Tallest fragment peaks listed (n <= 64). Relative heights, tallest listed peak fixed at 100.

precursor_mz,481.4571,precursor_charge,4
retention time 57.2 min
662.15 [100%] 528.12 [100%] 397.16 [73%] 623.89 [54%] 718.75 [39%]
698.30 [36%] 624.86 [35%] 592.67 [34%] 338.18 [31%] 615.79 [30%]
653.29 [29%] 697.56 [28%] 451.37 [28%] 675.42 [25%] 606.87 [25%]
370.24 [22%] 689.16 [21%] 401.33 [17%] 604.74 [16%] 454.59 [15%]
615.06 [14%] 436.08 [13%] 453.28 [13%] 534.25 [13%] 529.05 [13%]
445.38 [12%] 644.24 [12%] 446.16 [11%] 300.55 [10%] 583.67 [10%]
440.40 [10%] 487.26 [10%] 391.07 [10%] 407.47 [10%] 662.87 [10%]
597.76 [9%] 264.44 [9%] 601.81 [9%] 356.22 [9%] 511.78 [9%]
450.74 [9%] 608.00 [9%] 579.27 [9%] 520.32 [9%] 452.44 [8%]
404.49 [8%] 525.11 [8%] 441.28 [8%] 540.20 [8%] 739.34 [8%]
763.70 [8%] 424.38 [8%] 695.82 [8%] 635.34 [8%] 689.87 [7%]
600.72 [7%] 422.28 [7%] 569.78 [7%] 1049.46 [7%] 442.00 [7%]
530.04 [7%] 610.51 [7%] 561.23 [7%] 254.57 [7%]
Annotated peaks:
  662.15 y11++
  528.12 y4
  397.16 y3
  718.75 y12++
  698.30 b13++
  592.67 y10++
  338.18 y5++
  615.79 b12-H2O++
  675.42 y5
  370.24 b4-H2O or b7++
  534.25 b11-H2O++
  529.05 y4 M+1
  487.26 b5
  739.34 b7
  763.70 b14++
Top candidate: NTATVLDSDGSYFMYSK + an aluminium ion in place of three protons (+23.958 Da) (site open)
Conf.: 0.40
Measured neutral mass: 1921.799 Da

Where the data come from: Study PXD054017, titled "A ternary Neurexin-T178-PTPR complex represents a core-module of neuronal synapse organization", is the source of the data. Species in the dataset: Mus musculus and Rattus norvegicus. Sample conditions: material: brain membrane fraction; genotype: HA-CBLN1 knock-in; treatment: affinity purification with anti-HA-CBLN1; method: Orbitrap Elite, CID top10. The proteins had been digested by trypsin. MS2 resolution: low (0.5 m/z tolerance).